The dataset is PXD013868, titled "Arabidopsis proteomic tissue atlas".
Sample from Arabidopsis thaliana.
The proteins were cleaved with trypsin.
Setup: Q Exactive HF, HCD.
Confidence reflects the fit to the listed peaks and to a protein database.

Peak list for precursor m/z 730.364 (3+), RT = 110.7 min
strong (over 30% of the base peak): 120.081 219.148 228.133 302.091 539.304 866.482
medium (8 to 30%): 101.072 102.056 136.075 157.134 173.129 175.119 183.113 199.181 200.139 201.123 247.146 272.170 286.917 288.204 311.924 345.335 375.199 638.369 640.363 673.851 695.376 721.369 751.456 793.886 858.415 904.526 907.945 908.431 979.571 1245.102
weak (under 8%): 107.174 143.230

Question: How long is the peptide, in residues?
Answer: 19 residues.

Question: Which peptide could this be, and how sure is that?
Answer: FVQVEGGFDC(cam)ALDLVNHIR (confidence 0.99)

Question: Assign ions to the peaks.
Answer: y1 = 175.119, y2 = 288.204, y4 = 539.304, y5 = 638.369, y6 = 751.456, y7 = 866.482, y8 = 979.571, y14²⁺ = 793.886, y15²⁺ = 858.415, y16²⁺ = 907.945, b2 = 247.146, b3 = 375.199, a2 = 219.148, internal-VQ-CO = 200.139, internal-VQ = 228.133, Q immonium = 101.072, E immonium = 102.056, F immonium = 120.081